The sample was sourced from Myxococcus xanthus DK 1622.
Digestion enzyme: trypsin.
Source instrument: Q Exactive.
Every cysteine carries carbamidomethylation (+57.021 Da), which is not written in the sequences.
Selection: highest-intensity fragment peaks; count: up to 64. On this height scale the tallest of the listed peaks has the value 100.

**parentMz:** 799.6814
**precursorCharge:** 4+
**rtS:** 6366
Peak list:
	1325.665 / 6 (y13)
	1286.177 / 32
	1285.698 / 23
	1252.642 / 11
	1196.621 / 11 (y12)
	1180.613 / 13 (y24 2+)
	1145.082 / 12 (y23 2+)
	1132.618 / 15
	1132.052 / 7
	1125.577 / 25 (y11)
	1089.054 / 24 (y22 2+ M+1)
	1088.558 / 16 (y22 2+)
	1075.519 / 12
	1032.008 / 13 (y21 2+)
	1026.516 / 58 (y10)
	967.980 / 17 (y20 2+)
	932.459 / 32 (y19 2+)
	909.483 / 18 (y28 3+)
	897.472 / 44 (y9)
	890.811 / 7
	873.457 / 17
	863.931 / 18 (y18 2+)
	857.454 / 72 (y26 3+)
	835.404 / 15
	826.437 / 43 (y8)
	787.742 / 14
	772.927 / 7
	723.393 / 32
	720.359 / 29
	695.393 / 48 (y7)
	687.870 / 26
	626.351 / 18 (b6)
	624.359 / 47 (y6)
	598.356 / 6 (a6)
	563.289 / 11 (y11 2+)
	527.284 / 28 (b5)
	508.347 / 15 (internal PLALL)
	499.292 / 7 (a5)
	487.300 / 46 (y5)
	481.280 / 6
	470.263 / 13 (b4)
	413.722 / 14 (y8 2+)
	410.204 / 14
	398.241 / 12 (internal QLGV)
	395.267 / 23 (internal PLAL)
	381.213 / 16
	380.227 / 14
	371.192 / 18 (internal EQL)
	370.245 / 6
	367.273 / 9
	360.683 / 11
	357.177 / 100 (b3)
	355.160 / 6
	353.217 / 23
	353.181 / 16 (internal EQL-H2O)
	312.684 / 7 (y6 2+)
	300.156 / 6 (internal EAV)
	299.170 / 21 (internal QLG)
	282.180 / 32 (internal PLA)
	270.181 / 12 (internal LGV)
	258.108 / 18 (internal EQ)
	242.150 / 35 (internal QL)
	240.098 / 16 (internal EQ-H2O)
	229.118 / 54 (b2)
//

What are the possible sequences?
VEQLGVPLALLQAHGSVSAEAVEAMAHGALAR
Estimated probability: 99%

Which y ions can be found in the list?
y5, y6, y7, y8, y9, y10, y11, y12, y13, y18, y19, y20, y21, y22, y23, y24, y26 and y28.

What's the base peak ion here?
At m/z 357.177: b3, corresponding to the first 3 residues (VEQ), charge 1+.